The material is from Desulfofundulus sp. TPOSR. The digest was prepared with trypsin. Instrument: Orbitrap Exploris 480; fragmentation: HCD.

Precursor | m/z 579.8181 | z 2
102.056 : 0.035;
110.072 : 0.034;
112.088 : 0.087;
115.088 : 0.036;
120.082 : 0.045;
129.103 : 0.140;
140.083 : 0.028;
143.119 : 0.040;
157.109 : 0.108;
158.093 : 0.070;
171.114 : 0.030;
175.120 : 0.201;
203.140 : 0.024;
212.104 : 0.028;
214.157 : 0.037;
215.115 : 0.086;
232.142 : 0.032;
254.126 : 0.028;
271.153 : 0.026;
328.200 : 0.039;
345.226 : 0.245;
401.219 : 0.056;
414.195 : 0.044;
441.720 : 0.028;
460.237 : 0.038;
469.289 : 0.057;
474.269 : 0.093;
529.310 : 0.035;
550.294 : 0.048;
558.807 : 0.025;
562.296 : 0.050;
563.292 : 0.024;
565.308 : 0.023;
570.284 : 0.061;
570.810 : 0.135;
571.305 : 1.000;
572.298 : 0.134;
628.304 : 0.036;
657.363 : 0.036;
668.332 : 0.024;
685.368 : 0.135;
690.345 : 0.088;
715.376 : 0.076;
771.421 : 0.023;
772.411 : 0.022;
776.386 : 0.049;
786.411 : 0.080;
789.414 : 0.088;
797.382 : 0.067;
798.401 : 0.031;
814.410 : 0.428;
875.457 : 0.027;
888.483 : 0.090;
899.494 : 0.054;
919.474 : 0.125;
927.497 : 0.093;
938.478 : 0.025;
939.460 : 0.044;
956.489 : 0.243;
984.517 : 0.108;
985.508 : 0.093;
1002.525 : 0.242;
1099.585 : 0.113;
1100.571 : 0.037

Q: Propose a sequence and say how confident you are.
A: RNVVSEEIGR
Chance of being right: 99%

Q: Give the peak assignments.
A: 102.06 -> imm E | 112.09 -> imm R-NH3 | 143.12 -> int IG-CO | 157.11 -> y1-H2O | 158.09 -> y1-NH3 | 171.11 -> int IG | 175.12 -> y1 | 215.12 -> y2-NH3 | 232.14 -> y2 | 254.13 -> b2-NH3 | 271.15 -> b2 | 328.20 -> y3-NH3 | 345.23 -> y3 | 469.29 -> b4 | 474.27 -> y4 | 570.81 -> prec-H2O^2 | 571.31 -> prec-NH3^2 | 685.37 -> b6 | 690.35 -> y6 | 786.41 -> a7 | 789.41 -> y7 | 797.38 -> b7-NH3 | 814.41 -> b7 | 888.48 -> y8 | 899.49 -> a8 | 927.50 -> b8 | 984.52 -> b9 | 985.51 -> y9-NH3 | 1002.53 -> y9